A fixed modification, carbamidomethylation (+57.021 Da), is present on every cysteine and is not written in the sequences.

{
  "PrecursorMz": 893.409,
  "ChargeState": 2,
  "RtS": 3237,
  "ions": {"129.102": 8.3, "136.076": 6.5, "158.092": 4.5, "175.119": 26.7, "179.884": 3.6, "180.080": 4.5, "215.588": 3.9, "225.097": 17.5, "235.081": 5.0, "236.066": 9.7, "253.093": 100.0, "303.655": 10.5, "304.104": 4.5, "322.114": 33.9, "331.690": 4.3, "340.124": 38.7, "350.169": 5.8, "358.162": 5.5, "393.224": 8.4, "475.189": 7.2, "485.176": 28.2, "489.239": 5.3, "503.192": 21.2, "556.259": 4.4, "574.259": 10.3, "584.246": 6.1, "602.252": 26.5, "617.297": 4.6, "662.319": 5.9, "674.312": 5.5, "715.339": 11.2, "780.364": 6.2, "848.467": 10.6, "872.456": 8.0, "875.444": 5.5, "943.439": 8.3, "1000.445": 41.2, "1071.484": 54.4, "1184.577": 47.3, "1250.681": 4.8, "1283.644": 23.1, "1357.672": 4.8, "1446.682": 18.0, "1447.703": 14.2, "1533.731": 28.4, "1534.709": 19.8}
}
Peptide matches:
1. DHSYVIAGYYQANER - near certain, 99%
Molecular formula: C79H112N22O26; Monoisotopic mass: 1784.8118 Da; Share of listed intensity explained: 80%; Protein match: ER membrane protein complex subunit 8 (EMC8, O43402); Protein positions: 84-98; Taxon: Homo sapiens; Residues the ladder does not order: D1-H2, A12-E14
Peak annotations: 253.093 -> b2; 1071.484 -> y9; 1184.577 -> y10; 1000.445 -> y8; 340.124 -> b3; 322.114 -> b3-H2O; 1533.731 -> y13; 485.176 -> b4-H2O; 175.119 -> y1; 602.252 -> b5; 1283.644 -> y11; 503.192 -> b4; 1446.682 -> y12; 225.097 -> a2; 715.339 -> b6; 574.259 -> a5; 943.439 -> y7; 475.189 -> a4; 136.076 -> Imm-Y; 780.364 -> y6; 584.246 -> b5-H2O; 350.169 -> internal SYV; 489.239 -> y4; 235.081 -> b2-H2O; 617.297 -> y5; 158.092 -> y1-NH3

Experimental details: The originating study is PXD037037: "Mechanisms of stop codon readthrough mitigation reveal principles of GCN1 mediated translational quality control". The study's record names Caenorhabditis elegans and Homo sapiens. The peptides result from digestion with trypsin. Note that the data were acquired on Q Exactive HF with HCD fragmentation.